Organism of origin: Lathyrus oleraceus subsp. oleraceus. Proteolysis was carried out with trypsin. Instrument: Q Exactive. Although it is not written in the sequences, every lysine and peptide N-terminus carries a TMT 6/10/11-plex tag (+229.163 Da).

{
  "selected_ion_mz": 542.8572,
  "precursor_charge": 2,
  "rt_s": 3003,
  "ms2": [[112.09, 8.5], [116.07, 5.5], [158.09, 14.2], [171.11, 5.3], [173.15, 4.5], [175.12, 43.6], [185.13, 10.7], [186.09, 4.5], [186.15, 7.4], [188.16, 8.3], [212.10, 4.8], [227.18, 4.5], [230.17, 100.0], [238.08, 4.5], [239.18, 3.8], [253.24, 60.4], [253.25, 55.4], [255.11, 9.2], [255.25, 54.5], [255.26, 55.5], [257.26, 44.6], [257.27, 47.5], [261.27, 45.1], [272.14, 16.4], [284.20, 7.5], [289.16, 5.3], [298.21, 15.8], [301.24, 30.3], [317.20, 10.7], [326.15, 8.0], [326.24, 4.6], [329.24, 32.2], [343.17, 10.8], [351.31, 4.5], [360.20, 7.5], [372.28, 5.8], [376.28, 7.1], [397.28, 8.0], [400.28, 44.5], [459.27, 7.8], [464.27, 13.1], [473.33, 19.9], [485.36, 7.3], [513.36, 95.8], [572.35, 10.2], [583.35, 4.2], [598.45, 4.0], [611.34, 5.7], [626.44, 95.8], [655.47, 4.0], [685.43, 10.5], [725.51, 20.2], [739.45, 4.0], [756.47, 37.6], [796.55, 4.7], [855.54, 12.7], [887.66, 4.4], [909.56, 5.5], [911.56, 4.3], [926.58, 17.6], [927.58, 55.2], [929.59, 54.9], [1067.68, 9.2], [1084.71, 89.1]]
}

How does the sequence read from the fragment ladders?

Precursor m/z 542.8572, charge 2+, neutral mass 1083.700 Da.

y ladder, starting at 19.018 for water plus a proton, read from the C-terminus:
y1 175.12: +156.10 = R
y2 289.16: +114.04 = N
y3 360.20: +71.04 = A
y4 459.27: +99.07 = V
y5 572.35: +113.08 = L/I
y6 685.43: +113.08 = L/I
y7 756.47: +71.04 = A
What remains between the final y ion and the whole peptide (MH+)? 328.24 = V with the terminal +229.16

b ladder, read from the N-terminal end, beginning with a proton (1.007):
b1 329.24: +328.23 = V with the terminal +229.16
b2 400.28: +71.04 = A
b3 513.36: +113.08 = L/I
b4 626.44: +113.08 = L/I
b5 725.51: +99.07 = V
b6 796.55: +71.04 = A
The last b ion falls 270.15 short of MH+ minus water, which corresponds to tentatively N + R, order unknown

With a calculated mass of 1083.697 Da, VALLVANR is the matched peptide. Telling L from I takes more than these masses.

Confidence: very strong, 99%
Annotation: tag ion (230.17) | b3 (513.36) | b4 (626.44) | precursor (1084.71) | b2 (400.28) | y1 (175.12) | y7 (756.47) | b1 (329.24) | a1 (301.24) | b5 (725.51) | y2-NH3 (272.14) | ALL internal (298.21) | y1-NH3 (158.09) | y3-NH3 (343.17) | y6 (685.43) | y5 (572.35) | R-NH3 immonium (112.09) | ALLV internal (397.28) | y4 (459.27) | LVA internal (284.20) | y3 (360.20) | a3 (485.36) | a2 (372.28) | y2 (289.16) | b6 (796.55) | LLV internal (326.24) | y7-NH3 (739.45) | a4 (598.45)